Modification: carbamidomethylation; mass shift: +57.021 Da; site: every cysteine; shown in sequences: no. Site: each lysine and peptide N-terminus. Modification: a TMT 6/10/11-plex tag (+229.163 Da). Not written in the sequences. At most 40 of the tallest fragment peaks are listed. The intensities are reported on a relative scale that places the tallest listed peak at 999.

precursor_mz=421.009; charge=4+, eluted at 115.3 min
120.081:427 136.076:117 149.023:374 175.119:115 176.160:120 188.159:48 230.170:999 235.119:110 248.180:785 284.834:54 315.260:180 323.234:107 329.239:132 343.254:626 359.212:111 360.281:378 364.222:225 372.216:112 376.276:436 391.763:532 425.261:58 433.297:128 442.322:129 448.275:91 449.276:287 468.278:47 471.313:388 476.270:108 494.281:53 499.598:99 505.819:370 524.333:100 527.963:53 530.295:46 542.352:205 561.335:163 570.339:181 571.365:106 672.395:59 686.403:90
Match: LQAELDHLRK
How sure: 99%
Modified residues: only the fixed ones | Cleavages seen: 8 of 9 | Protein: Genetic suppressor element 1 (GSE1, Q14687) | Protein positions: 1189-1198 | Precursor neutral mass: 1680.007 Da
Identified fragments: 230.17 [cleaved tag] | 315.26 [a1] | 323.23 [y3^2] | 343.25 [b1] | 376.28 [y1] | 391.76 [y4^2] | 449.28 [y5^2] | 471.31 [b2] | 505.82 [y6^2] | 542.35 [b3] | 561.34 [y7-H2O^2] | 570.34 [y7^2]

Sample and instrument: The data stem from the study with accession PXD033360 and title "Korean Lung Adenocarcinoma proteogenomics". organism=Homo sapiens. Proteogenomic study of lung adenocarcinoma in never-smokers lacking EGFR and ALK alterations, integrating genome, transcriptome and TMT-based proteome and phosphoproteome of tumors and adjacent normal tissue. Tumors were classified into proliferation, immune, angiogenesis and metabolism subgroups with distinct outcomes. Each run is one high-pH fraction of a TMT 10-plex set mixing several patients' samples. The proteins underwent trypsin digestion. MS instrument: Q Exactive | fragmentation: HCD.